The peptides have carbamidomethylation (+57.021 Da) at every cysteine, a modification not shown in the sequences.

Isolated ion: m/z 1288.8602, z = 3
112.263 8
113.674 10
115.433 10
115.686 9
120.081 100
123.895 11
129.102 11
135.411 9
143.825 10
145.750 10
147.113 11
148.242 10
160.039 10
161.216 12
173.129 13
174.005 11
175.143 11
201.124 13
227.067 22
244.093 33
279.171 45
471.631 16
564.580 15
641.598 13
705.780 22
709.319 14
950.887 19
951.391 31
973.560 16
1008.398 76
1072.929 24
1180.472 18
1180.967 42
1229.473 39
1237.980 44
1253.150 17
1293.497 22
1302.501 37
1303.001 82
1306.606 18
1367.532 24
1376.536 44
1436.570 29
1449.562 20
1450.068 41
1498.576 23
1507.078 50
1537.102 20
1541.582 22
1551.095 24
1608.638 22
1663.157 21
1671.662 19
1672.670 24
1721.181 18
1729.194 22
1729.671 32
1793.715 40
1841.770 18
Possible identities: no reliable match
Measured neutral mass: 3863.559 Da

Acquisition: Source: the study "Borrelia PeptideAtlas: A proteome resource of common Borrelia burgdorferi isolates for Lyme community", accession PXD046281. The sample originates from Borreliella burgdorferi. Recorded for this sample: run type: fraction series; strain: B31-5A4; extract: total proteome, high pH reversed-phase fractionation; fraction: fraction 10.